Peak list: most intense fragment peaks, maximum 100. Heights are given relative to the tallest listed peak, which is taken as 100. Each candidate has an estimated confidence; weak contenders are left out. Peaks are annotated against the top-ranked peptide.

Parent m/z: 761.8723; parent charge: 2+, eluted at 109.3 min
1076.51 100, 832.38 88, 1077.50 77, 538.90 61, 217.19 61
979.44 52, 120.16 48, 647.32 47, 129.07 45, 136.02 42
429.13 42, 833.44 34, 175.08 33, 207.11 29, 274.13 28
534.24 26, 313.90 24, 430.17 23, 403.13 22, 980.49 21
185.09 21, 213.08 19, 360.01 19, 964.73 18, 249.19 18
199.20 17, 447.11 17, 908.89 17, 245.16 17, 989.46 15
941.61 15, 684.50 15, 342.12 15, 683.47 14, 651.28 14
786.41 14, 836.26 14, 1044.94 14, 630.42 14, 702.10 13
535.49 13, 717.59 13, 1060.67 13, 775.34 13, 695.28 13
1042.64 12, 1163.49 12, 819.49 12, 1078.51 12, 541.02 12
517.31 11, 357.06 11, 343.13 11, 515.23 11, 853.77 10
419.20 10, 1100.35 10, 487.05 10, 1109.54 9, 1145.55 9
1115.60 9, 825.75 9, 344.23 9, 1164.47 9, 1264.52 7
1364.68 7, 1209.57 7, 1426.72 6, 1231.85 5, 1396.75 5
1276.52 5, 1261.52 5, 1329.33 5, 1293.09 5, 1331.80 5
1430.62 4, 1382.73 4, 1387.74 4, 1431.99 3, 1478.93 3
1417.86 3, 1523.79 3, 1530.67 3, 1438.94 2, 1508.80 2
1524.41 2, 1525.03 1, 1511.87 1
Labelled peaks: 175.08 is y1 +R, 274.13 is y2 +V, 403.13 is y3 +E, 534.24 is y4 +M, 647.32 is y5 +I, 775.34 is y6 +Q, 832.38 is y7 +G, 979.44 is y8 +F, 1076.51 is y9 +P, 538.90 is y9^2+, 1163.49 is y10 +S, 213.08 is b2 +[-17.0265]-QT, 360.01 is b3 +F, 447.11 is b4 +S, 989.46 is b9, 1145.55 is y10-18, 342.12 is b3-18, 429.13 is b4-18, 185.09 is a2, 419.20 is a4, 120.16 is F immonium, 833.44 is y7 isotope, 980.49 is y8 isotope, 1077.50 is y9 isotope, 1164.47 is y10 isotope
Rank 1: [-17.0265]-QTFSPFGQIMEVR
Probability: 99%
Other candidates: n/a
Modifications: cyclisation to pyroglutamate on the N-terminus
Precursor mass error: +0.9 ppm
Matched intensity: 53%
Cleavages seen: 11 of 12
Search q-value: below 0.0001

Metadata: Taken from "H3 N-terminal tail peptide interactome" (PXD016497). This one is from Xenopus laevis. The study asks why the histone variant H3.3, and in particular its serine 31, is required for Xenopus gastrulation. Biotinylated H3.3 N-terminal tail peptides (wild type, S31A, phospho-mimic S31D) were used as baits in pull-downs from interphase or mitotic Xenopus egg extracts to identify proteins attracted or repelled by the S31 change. The sample: material: egg extract; extract: biotinylated H3.3 N-terminal tail peptide pull-down, streptavidin beads. Protease for the digest: trypsin. The peptide ions were fragmented by HCD; the mass spectrometer was Orbitrap Fusion. Fragment masses are of low resolution, good to about 0.5 m/z.